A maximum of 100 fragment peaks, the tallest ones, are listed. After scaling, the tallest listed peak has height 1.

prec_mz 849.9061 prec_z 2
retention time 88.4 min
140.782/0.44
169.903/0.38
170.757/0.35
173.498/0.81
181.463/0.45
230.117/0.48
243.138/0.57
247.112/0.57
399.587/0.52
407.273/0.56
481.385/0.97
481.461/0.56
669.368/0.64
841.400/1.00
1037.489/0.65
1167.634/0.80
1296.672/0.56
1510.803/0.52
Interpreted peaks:
407.273 → y3
669.368 → y5
1296.672 → y10
1037.489 → y8-NH3
841.400 → prec-NH3++
Peptide call: QC[Carboxymethyl]IELEQQFDFLK, probable
Modified residues: carboxymethylation on C2; Formula: C76H115N17O25S; Calculated monoisotopic mass: 1697.7971 Da; Cleavages seen: 3 of 12; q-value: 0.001; Protein match: Dr1-associated corepressor (Drap1, Q9D6N5); Residues: 72-84; Species: Mus musculus

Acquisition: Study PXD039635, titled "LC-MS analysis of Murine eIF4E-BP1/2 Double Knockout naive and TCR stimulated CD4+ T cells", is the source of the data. Sample: Mus musculus. Proteomes of naive CD4+ T cells from eIF4E-BP1/2 double knockout and wild type mice are compared before and after 48 h TCR stimulation. The design tests the effect of loss of the eIF4E-binding proteins and of T cell stimulation. Sample details: material: CD4+ T cells. Proteins were proteolysed with trypsin. Tandem mass spectra were obtained on Orbitrap Fusion.